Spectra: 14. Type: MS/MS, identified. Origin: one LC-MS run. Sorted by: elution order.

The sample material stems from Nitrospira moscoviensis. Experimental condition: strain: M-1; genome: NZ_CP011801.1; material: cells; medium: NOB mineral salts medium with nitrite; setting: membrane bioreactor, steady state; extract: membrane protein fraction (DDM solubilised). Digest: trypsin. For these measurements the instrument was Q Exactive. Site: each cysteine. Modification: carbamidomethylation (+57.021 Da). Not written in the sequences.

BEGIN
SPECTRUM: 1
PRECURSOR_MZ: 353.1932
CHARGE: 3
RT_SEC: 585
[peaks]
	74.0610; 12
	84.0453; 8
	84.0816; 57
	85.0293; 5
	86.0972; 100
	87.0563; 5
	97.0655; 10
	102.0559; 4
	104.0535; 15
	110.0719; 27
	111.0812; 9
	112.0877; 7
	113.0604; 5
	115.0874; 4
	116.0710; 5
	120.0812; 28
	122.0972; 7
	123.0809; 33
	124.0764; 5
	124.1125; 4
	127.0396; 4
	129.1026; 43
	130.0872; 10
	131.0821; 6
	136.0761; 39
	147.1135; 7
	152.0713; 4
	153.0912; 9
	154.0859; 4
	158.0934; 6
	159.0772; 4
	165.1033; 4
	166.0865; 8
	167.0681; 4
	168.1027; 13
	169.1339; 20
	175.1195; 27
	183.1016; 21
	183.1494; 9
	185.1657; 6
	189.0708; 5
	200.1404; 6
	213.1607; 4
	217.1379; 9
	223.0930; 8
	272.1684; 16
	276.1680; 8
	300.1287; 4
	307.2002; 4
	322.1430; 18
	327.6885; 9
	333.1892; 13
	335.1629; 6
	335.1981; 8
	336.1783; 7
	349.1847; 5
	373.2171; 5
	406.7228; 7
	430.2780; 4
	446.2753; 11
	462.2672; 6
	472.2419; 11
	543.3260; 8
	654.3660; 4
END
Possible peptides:
- LVEGTNAPTR 90%
Calculated monoisotopic mass: 1056.5564 Da
Precursor mass error: +1.3 ppm
Bond coverage: 4 of 9
Fragment ions: 86.0972 imm L/I, 175.1195 y1, 74.0610 imm T, 84.0453 imm E-H2O, 276.1680 y2, 112.0877 imm R-NH3, 185.1657 a2, 158.0934 y1-NH3, 373.2171 y3, 87.0563 imm N, 102.0559 imm E, 213.1607 b2

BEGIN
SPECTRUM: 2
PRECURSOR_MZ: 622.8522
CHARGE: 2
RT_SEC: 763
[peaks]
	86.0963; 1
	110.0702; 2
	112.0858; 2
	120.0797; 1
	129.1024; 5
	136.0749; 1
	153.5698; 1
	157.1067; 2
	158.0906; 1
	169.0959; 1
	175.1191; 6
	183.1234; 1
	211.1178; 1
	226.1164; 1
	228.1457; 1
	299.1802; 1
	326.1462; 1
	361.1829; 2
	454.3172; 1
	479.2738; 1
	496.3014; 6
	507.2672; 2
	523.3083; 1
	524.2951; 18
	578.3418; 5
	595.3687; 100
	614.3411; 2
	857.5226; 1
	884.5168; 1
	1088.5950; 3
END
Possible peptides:
- RALILTSEGER 90%
Calculated monoisotopic mass: 1243.6884 Da
Precursor mass error: +1.1 ppm
Bond coverage: 5 of 10
Fragment ions: 175.1191 y1, 1088.5950 y10, 157.1067 y1-H2O, 614.3411 p-NH3²⁺, 361.1829 y3, 112.0858 imm R-NH3, 454.3172 b4, 86.0963 imm L/I, 884.5168 b8, 211.1178 b2-NH3, 158.0906 y1-NH3, 228.1457 b2

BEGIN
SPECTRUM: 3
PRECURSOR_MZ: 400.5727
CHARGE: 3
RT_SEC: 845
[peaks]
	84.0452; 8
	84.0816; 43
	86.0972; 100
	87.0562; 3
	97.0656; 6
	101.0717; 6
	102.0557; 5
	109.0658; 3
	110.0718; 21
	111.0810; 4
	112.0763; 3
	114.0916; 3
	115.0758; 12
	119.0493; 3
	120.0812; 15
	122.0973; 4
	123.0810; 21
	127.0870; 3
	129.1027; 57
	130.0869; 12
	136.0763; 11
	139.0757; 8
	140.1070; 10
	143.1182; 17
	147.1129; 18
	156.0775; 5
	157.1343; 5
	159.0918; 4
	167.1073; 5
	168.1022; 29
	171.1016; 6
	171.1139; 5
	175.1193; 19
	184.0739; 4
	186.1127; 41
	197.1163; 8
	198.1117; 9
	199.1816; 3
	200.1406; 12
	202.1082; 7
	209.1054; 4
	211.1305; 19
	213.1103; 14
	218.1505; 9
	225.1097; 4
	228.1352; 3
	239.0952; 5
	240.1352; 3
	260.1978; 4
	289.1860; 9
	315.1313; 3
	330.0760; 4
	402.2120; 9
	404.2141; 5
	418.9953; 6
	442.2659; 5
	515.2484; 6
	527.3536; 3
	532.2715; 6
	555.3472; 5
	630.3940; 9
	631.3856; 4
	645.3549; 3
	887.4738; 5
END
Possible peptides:
- IAKELIQDAAK 99%
Calculated monoisotopic mass: 1198.6921 Da
Precursor mass error: +3.4 ppm
Bond coverage: 8 of 10
Fragment ions: 86.0972 imm L/I, 129.1027 y1-H2O, 84.0816 imm K-NH3, 147.1129 y1, 130.0869 y1-NH3, 200.1406 y2-H2O, 289.1860 y3, 218.1505 y2, 84.0452 imm E-H2O, 515.2484 y5-NH3, 101.0717 imm Q, 532.2715 y5, 404.2141 y4, 157.1343 a2, 887.4738 y8, 555.3472 b5, 442.2659 b4, 102.0557 imm E, 645.3549 y6, 527.3536 a5, 315.1313 internal QDA

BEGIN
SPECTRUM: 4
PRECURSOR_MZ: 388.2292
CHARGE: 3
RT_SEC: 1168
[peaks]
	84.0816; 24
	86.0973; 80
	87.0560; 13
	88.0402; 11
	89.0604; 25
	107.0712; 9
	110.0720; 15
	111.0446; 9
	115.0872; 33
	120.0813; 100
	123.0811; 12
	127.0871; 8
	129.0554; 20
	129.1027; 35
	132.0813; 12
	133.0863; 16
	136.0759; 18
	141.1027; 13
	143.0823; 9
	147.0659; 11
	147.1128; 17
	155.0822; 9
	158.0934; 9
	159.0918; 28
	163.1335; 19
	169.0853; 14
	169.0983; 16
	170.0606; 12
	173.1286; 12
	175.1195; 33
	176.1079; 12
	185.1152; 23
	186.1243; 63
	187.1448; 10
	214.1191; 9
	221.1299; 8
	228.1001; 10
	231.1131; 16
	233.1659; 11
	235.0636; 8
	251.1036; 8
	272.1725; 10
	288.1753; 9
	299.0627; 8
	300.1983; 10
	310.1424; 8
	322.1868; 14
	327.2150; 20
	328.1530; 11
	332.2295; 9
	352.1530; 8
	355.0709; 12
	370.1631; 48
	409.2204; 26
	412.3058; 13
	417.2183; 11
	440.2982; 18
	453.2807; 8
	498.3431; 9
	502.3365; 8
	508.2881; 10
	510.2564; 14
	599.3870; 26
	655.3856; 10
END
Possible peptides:
- RLGLTNVSFR 99%
Calculated monoisotopic mass: 1161.6618 Da
Precursor mass error: +3.4 ppm
Bond coverage: 6 of 9
Fragment ions: 120.0813 imm F, 86.0973 imm L/I, 175.1195 y1, 409.2204 y3, 327.2150 b3, 440.2982 b4, 322.1868 y2, 412.3058 a4, 87.0560 imm N, 655.3856 b6, 508.2881 y4, 158.0934 y1-NH3, 127.0871 b2-NH3²⁺

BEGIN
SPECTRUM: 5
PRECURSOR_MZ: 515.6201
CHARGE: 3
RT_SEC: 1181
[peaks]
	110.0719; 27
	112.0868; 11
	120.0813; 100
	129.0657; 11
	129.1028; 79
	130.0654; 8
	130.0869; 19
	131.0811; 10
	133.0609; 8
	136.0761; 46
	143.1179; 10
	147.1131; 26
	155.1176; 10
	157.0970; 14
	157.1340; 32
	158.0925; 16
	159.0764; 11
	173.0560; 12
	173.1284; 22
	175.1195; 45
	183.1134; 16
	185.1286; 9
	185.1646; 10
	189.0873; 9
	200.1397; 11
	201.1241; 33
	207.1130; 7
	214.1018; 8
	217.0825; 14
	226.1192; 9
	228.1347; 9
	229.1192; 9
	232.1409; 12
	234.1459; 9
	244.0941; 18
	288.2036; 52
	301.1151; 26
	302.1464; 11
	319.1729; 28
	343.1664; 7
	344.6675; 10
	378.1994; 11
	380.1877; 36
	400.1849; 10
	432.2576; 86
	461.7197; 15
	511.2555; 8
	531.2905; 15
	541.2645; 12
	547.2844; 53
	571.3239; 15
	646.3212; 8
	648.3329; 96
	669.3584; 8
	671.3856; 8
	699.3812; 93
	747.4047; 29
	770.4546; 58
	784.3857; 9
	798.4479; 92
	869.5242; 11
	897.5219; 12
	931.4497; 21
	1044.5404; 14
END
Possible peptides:
- VTRVDAGVVTDLSGR 99%
Calculated monoisotopic mass: 1543.8318 Da
Precursor mass error: +4.3 ppm
Bond coverage: 10 of 14
Fragment ions: 648.3329 y6, 699.3812 b7, 798.4479 b8, 432.2576 y4, 129.1028 internal GV-CO, 770.4546 a8, 547.2844 y5, 175.1195 y1, 201.1241 b2, 747.4047 y7, 319.1729 y3, 173.1284 a2, 244.0941 internal DAG, 183.1134 b2-H2O, 158.0925 y1-NH3, 571.3239 b5, 217.0825 internal TD, 157.0970 internal GV, 232.1409 y2, 897.5219 b9, 869.5242 a9, 112.0868 imm R-NH3, 302.1464 y3-NH3, 129.0657 internal AG, 229.1192 internal DL, 189.0873 internal TD-CO, 228.1347 internal AGV, 671.3856 a7

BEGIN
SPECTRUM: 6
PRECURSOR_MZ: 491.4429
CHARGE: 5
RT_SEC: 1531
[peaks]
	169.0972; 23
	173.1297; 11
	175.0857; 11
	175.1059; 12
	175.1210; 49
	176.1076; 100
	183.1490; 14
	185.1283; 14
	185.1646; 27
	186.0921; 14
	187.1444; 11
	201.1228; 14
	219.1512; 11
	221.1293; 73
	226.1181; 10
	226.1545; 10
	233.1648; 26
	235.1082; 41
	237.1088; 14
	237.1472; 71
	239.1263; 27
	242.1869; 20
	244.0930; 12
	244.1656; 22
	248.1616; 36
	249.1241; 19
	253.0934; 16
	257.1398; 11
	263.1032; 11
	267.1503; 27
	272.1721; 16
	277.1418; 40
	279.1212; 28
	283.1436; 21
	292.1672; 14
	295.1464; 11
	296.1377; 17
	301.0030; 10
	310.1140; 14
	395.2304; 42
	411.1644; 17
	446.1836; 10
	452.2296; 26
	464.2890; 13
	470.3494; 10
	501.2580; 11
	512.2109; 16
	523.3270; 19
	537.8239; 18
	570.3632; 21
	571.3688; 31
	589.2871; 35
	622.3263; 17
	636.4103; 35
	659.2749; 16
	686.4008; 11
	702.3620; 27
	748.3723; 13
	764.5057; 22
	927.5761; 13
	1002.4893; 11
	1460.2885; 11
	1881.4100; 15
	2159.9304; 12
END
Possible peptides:
- FTTGHDFTDNQDFYKLKFTK 90%
Calculated monoisotopic mass: 2452.1699 Da
Precursor mass error: +3.3 ppm
Bond coverage: 9 of 19
Fragment ions: 221.1293 a2, 395.2304 y3, 248.1616 y2, 636.4103 y5, 764.5057 y6, 249.1241 b2, 523.3270 y4, 537.8239 y8²⁺, 411.1644 internal TGHD, 296.1377 internal TGH, 659.2749 b6, 310.1140 internal GHD, 927.5761 y7, 464.2890 y7²⁺

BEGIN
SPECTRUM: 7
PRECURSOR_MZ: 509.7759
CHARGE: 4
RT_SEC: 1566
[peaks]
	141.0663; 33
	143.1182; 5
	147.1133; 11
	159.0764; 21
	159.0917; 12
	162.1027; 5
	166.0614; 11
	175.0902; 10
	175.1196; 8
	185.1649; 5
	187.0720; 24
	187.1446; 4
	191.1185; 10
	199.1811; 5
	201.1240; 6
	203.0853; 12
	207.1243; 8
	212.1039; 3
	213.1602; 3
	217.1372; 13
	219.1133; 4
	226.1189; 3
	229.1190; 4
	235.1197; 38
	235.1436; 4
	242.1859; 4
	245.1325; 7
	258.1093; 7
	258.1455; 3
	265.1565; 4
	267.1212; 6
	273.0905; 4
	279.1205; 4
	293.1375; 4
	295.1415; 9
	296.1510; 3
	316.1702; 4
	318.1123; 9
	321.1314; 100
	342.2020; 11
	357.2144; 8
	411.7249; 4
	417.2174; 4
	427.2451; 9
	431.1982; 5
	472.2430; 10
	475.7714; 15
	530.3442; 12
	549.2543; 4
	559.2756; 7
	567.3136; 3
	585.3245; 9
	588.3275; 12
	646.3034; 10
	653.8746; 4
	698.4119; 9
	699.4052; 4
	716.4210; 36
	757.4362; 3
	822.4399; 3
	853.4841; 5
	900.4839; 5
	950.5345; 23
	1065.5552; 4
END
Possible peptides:
- ADAMLLDLKDPHWLNRK 99%
Calculated monoisotopic mass: 2035.0673 Da
Precursor mass error: +3.5 ppm
Bond coverage: 9 of 16
Fragment ions: 716.4210 y5, 187.0720 b2, 950.5345 y7, 159.0764 a2, 475.7714 y7²⁺, 530.3442 y4, 159.0917 imm W, 588.3275 y9-H2O²⁺, 342.2020 internal LLD, 147.1133 y1, 472.2430 internal DLKD, 427.2451 y6²⁺, 318.1123 internal DAM, 357.2144 internal DLK, 258.1093 b3, 853.4841 y6, 431.1982 internal DAML, 316.1702 internal AML, 653.8746 y10²⁺, 1065.5552 y8

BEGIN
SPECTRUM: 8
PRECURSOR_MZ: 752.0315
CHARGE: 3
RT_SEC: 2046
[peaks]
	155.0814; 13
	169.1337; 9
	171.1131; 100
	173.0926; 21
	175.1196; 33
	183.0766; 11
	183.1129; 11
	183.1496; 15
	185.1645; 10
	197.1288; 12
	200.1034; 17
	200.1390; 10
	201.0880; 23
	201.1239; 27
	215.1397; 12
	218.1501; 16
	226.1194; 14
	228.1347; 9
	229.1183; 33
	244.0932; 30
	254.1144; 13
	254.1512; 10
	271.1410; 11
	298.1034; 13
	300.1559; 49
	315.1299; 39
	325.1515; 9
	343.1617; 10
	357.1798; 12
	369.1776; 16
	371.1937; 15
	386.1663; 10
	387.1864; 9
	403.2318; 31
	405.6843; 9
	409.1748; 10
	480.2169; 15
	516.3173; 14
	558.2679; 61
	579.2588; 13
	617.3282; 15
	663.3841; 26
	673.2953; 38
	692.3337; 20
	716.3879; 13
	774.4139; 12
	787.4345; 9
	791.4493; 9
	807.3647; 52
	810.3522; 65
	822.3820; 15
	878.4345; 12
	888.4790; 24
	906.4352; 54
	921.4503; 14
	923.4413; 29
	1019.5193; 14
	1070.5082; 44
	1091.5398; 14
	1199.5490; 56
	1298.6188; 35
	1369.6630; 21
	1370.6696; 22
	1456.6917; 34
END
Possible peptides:
- AVEAAQDLSAVEFIHDYYGR 99%
Calculated monoisotopic mass: 2253.0702 Da
Precursor mass error: +1.1 ppm
Bond coverage: 13 of 19
Fragment ions: 171.1131 b2, 810.3522 y6, 558.2679 y4, 1199.5490 y9, 300.1559 b3, 1070.5082 y8, 315.1299 internal AQD, 673.2953 y5, 1298.6188 y10, 1456.6917 y12, 229.1183 internal VE, 175.1196 y1, 244.0932 internal QD, 923.4413 y7, 201.1239 internal LS, 201.0880 internal EA, 1370.6696 y11 13C, 1369.6630 y11, 173.0926 internal EA-CO, 200.1034 internal AQ, 371.1937 b4, 357.1798 internal QDL, 183.0766 internal EA-H2O, 183.1129 internal LS-H2O, 271.1410 internal AAQ, 386.1663 internal AAQD, 387.1864 internal DLSA, 405.6843 y6²⁺

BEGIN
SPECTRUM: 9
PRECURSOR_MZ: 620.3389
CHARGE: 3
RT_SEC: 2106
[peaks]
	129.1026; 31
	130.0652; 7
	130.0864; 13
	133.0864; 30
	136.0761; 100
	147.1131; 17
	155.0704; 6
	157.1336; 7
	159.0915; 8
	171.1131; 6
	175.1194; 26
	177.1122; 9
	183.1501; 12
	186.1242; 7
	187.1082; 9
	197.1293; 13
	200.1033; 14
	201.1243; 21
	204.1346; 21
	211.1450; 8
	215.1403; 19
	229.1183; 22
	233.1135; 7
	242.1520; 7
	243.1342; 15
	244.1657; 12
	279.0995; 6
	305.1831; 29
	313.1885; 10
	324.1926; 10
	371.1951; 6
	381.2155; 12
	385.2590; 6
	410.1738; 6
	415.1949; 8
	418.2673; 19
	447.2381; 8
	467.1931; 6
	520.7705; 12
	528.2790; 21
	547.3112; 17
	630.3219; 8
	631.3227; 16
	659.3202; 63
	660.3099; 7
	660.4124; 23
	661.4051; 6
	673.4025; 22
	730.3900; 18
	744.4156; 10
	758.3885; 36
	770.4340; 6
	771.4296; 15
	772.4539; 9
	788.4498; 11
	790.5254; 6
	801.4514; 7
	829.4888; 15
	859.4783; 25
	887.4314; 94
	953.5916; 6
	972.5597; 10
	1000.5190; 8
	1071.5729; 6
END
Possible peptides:
- REELMVEIAQLELTGK 99%
Calculated monoisotopic mass: 1857.9870 Da
Precursor mass error: +4.2 ppm
Bond coverage: 12 of 15
Fragment ions: 887.4314 b7, 659.3202 b5, 758.3885 b6, 129.1026 y1-H2O, 305.1831 y3, 229.1183 internal VE, 201.1243 y4-NH3²⁺, 528.2790 b4, 204.1346 y2, 418.2673 y4, 215.1403 internal LT, 730.3900 a6, 547.3112 y5, 147.1131 y1, 631.3227 a5, 243.1342 internal EL, 771.4296 y7-NH3, 200.1033 internal AQ, 130.0864 y1-NH3, 197.1293 internal LT-H2O, 788.4498 y7, 313.1885 internal IAQ, 187.1082 y2-NH3, 1000.5190 b8, 415.1949 b3, 242.1520 internal QL, 186.1242 y2-H2O, 371.1951 internal QLE

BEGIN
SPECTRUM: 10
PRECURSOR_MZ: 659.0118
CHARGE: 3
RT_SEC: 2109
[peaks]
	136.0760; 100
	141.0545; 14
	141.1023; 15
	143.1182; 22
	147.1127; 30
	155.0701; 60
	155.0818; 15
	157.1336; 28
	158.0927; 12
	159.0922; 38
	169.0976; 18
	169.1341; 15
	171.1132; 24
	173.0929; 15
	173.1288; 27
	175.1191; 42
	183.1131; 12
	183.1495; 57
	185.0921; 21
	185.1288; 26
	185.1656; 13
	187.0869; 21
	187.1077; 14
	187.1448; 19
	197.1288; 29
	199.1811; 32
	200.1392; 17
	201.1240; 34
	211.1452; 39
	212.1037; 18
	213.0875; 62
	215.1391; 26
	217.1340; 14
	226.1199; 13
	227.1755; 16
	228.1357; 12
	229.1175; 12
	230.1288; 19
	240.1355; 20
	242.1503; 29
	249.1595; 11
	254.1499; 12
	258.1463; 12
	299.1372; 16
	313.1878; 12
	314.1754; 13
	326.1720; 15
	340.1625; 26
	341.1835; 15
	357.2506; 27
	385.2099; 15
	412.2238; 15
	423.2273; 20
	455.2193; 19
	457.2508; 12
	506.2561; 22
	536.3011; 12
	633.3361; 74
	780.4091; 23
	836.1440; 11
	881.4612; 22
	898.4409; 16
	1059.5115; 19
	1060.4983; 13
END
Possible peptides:
- SGITAPLPDIETFPNQFK 90%
Calculated monoisotopic mass: 1974.0098 Da
Precursor mass error: +1.9 ppm
Bond coverage: 5 of 17
Fragment ions: 633.3361 y5, 147.1127 y1, 780.4091 y6, 881.4612 y7, 240.1355 b3-H2O, 341.1835 b4-H2O, 412.2238 b5-H2O, 258.1463 b3

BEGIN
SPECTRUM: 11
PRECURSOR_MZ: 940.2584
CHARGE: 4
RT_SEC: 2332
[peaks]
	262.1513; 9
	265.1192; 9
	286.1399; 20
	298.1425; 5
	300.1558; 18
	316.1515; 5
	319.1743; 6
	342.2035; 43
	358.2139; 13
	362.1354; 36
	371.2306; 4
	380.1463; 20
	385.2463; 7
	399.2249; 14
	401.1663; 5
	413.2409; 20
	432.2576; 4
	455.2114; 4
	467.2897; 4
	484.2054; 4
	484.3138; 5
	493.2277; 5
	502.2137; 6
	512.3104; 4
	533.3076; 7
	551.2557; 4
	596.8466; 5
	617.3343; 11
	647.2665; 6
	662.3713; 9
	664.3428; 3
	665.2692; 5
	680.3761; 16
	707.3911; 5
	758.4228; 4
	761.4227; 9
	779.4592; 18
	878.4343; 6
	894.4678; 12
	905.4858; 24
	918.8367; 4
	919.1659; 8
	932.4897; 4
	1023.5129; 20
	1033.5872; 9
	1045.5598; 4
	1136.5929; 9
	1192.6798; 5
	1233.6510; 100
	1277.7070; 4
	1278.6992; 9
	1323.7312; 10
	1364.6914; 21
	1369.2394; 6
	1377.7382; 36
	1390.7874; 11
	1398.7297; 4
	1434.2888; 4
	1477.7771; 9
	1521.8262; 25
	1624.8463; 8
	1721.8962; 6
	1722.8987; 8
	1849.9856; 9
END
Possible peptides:
- LLDAVDTYIPTPQRPIDKPFLMPIEDVFTISGR 99%
Calculated monoisotopic mass: 3756.9801 Da
Precursor mass error: +6.5 ppm
Bond coverage: 19 of 32
Fragment ions: 1233.6510 y11, 342.2035 b3, 1377.7382 y24²⁺, 362.1354 internal DTY-H2O, 1364.6914 y12, 286.1399 internal DAV, 380.1463 internal DTY, 1023.5129 y9, 413.2409 b4, 300.1558 internal LDA, 680.3761 y6, 399.2249 internal LDAV, 358.2139 internal PFL, 894.4678 y8, 617.3343 y11²⁺, 265.1192 internal TY, 1136.5929 y10, 1278.6992 y22²⁺, 1849.9856 y16, 662.3713 y6-H2O, 1477.7771 y13, 1624.8463 y14, 1722.8987 y15 13C, 919.1659 y24³⁺ 13C, 533.3076 y5, 385.2463 a4, 1721.8962 y15, 1369.2394 y24-NH3²⁺, 319.1743 y3, 493.2277 internal DTYI, 316.1515 internal VDT, 484.3138 a5, 707.3911 internal PQRPID, 298.1425 internal VDT-H2O, 401.1663 internal DAVD, 432.2576 y4, 512.3104 b5, 1434.2888 y25²⁺, 918.8367 y24³⁺

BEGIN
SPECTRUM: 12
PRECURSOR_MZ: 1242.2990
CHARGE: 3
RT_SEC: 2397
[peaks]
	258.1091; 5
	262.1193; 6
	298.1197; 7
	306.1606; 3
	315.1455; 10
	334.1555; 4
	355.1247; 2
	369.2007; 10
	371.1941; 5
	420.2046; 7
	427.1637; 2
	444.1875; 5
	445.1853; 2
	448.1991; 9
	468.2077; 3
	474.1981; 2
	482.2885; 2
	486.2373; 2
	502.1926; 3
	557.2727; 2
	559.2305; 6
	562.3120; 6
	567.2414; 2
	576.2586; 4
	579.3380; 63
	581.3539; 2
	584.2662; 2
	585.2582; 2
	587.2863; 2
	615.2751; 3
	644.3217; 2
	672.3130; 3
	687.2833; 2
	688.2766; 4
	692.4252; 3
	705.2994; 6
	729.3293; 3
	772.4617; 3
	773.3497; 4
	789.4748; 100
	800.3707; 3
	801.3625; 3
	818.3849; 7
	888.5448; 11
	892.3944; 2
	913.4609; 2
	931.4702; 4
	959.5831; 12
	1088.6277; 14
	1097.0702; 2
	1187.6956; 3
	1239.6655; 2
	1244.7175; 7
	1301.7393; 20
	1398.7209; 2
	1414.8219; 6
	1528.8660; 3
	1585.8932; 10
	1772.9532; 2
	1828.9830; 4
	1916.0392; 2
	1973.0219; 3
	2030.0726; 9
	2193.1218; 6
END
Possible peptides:
- GGFWQELLNSDATLYGGSGWGNLGGVEAVPIPLHGR 90%
Calculated monoisotopic mass: 3723.8434 Da
Precursor mass error: +8.5 ppm
Bond coverage: 25 of 35
Fragment ions: 789.4748 y7, 579.3380 y5, 1301.7393 y13, 1088.6277 y10, 959.5831 y9, 888.5448 y8, 369.2007 y3, 1585.8932 y16, 315.1455 internal WQ, 2030.0726 y21, 448.1991 b4, 1244.7175 y12, 420.2046 a4, 818.3849 b7, 2193.1218 y22, 559.2305 b5-NH3, 562.3120 y5-NH3, 705.2994 b6, 262.1193 b3, 1414.8219 y14, 444.1875 internal WQE, 258.1091 internal QE, 371.1941 internal QEL, 931.4702 b8, 334.1555 internal FW, 688.2766 b6-NH3, 1828.9830 y18, 576.2586 b5, 801.3625 b7-NH3, 1187.6956 y11, 1528.8660 y15, 800.3707 b7-H2O, 692.4252 y6, 306.1606 internal FW-CO, 1916.0392 y19, 557.2727 internal WQEL, 482.2885 y4, 1097.0702 y22²⁺, 913.4609 b8-H2O, 1239.6655 y25²⁺

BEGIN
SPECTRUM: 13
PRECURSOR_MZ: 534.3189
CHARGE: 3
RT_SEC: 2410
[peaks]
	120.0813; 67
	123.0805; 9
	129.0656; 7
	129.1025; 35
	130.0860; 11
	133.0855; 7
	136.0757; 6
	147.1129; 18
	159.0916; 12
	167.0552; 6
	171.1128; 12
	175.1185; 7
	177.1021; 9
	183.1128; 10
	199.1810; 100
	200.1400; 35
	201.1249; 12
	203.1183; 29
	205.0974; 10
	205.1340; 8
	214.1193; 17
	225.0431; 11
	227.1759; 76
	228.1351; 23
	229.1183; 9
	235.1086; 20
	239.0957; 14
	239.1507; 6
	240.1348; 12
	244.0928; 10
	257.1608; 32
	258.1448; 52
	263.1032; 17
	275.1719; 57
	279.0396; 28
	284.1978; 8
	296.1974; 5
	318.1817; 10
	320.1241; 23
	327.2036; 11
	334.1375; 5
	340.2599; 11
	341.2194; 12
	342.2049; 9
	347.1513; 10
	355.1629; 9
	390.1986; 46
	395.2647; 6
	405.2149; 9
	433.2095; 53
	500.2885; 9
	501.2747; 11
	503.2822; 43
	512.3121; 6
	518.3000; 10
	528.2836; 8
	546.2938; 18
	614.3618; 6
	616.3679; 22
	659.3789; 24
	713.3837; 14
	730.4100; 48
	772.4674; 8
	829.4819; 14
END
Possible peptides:
- LLLGFDIVNLLDQK 99%
Calculated monoisotopic mass: 1599.9236 Da
Precursor mass error: +7.0 ppm
Bond coverage: 10 of 13
Fragment ions: 199.1810 a2, 227.1759 b2, 120.0813 imm F, 275.1719 y2, 433.2095 internal LGFD, 258.1448 y2-NH3, 730.4100 y6, 390.1986 y3, 503.2822 y4, 200.1400 internal NL-CO, 129.1025 y1-H2O, 257.1608 y2-H2O, 659.3789 b6, 320.1241 internal GFD, 228.1351 internal NL, 616.3679 y5, 235.1086 internal FD-CO, 147.1129 y1, 263.1032 internal FD, 214.1193 internal VN, 713.3837 y6-NH3, 829.4819 y7, 201.1249 internal DI-CO, 171.1128 internal LG, 341.2194 internal NLL, 340.2599 b3, 130.0860 y1-NH3, 327.2036 internal IVN, 318.1817 internal LGF, 205.0974 internal GF, 244.0928 internal DQ, 342.2049 internal LLD, 177.1021 internal GF-CO, 229.1183 internal DI, 284.1978 internal LLG, 772.4674 b7

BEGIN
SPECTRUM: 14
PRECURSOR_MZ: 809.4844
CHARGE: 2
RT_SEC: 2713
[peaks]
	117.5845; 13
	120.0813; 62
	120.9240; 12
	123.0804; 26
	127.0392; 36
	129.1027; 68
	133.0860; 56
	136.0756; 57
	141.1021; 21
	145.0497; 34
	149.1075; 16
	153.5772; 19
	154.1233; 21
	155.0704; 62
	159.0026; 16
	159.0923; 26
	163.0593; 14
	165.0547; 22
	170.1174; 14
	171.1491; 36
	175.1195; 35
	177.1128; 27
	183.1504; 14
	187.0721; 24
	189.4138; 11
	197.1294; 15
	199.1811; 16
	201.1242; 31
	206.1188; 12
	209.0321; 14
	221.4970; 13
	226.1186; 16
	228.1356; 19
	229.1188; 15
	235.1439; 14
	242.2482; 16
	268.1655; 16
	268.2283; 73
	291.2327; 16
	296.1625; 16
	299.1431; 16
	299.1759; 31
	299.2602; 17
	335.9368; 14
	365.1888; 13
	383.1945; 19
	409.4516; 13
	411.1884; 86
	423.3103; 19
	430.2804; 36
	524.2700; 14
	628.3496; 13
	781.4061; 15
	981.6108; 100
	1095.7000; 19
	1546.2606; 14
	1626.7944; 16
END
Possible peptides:
- (-17.03)-QLADILPLLLDAIAR 90%
Calculated monoisotopic mass: 1616.9501 Da
Precursor mass error: +2.5 ppm
Bond coverage: 6 of 14
Fragment ions: 981.6108 y9, 411.1884 b4, 430.2804 y4, 175.1195 y1, 383.1945 a4, 268.1655 a3, 296.1625 b3, 197.1294 a2, 524.2700 b5